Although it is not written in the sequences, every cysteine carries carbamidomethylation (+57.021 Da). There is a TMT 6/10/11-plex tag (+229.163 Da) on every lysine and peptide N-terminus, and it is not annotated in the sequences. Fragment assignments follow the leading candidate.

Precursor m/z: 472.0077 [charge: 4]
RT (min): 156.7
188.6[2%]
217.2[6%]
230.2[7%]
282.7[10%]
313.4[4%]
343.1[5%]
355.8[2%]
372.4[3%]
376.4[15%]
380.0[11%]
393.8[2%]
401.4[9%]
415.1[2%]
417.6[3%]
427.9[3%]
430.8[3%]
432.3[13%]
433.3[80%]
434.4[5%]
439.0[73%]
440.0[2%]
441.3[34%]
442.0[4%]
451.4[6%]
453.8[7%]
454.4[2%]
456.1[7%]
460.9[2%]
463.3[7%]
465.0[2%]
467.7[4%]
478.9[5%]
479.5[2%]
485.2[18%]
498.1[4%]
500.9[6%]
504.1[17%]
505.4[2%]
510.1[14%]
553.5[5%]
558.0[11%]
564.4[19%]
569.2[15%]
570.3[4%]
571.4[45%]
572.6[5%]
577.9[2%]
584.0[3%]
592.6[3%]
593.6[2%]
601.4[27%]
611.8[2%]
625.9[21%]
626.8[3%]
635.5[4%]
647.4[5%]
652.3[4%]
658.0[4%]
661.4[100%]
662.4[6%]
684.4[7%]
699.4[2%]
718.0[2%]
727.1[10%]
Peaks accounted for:
282.7  y3(2+)
376.4  y1
433.3  y2
434.4  y2 M+1
558.0  y8(2+)
564.4  y3
569.2  b8(2+)
571.4  b3
601.4  y9(2+)
625.9  b9(2+)
635.5  y4
661.4  b10(2+)
684.4  b4
727.1  b11(2+)
Interpretation: ILDISNVDLAMGK with a calcium ion in place of two protons (+37.947 Da) (unlocalised) (very likely)

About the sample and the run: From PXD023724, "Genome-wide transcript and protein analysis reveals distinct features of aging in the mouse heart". The sample was taken from Mus musculus. Sample conditions: strain: Diversity Outbred; material: heart; mixed in run: 10 mice of ages 6, 12 and 18 months, both sexes. The protease used was trypsin. Fragmentation by CID; spectra measured on Orbitrap Fusion. MS2 resolution: low (0.5 m/z tolerance).